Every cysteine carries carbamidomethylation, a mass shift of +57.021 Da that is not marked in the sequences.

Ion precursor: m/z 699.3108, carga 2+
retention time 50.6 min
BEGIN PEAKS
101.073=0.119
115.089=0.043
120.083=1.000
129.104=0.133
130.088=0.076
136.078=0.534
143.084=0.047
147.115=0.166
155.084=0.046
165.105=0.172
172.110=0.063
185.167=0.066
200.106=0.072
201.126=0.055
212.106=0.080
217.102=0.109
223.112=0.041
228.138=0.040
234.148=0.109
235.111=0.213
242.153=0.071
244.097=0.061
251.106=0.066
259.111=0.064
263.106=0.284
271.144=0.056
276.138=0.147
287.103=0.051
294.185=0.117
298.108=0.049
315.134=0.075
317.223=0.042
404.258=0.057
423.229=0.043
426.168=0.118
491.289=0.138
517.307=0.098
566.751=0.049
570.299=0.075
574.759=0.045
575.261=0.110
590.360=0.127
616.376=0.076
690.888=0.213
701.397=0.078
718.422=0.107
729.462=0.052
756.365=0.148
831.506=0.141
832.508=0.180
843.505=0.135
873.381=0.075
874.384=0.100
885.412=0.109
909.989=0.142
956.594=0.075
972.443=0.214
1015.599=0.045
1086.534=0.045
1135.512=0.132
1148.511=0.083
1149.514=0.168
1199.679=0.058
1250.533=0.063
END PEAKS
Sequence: FDYSEGEFEFK 0.99
Formula: C66H84N12O22; Monoisotopic mass: 1396.5823 Da; Explained intensity: 47%; Protein: Histidine phosphatase family protein (BTBSAS_20032, A0A1D2LYI1); Measured neutral mass: 1396.607 Da; Residues whose order the peaks leave open: G6-E7
Annotated peaks: 120.08 imm. F; 136.08 imm. Y; 263.11 b2; 972.44 y8; 235.11 a2; 147.12 y1; 756.37 y6; 129.10 y1-H2O; 1135.51 y9; 426.17 b3; 294.19 y2; 885.41 y7; 130.09 y1-NH3; 570.30 y4; 251.11 internal YS; 1250.53 y10; 423.23 y3; 223.11 internal YS-CO
Probable second peptide in the scan: QADQLNLVAEAVK, charge 2, m/z 699.89; its peaks: 200.11 b2; 315.13 b3; 317.22 y3; 517.31 y5; 616.38 y6; 729.46 y7; 843.51 y8; 956.59 y9; 1199.68 y11

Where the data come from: Experimental condition: material: bacterial cells; medium: meat simulation medium; time: exponential growth phase. enzyme=trypsin. Peptides were fragmented with HCD and the spectra were recorded on Q Exactive HF-X.